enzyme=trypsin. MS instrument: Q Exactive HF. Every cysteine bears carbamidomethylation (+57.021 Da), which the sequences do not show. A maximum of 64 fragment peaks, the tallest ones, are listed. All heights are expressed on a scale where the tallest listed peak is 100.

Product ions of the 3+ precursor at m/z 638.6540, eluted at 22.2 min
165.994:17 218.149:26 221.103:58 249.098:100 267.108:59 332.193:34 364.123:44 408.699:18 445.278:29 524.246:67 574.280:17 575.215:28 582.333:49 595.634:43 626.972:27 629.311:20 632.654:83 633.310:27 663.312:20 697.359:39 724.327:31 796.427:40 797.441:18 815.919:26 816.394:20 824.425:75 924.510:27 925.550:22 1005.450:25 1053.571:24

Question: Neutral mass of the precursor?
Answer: 1912.940 Da, i.e. (m/z − 1.00728) × 3.

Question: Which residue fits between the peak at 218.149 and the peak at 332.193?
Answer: Subtraction gives 114.044, which matches the residue mass of asparagine (N) (114.043).

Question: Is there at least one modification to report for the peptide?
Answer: No, none to report.

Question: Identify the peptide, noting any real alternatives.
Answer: EHDQTLHEKVDHLNAK - 99%

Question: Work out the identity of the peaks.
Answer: 218.149 (y2); 249.098 (b2-H2O); 267.108 (b2); 332.193 (y3); 364.123 (b3-H2O); 445.278 (y4); 582.333 (y5); 595.634 (y15^3); 632.654 (precursor-H2O^3); 697.359 (y6); 724.327 (b6); 796.427 (y7); 815.919 (y14-NH3^2); 824.425 (y14^2); 1053.571 (y9)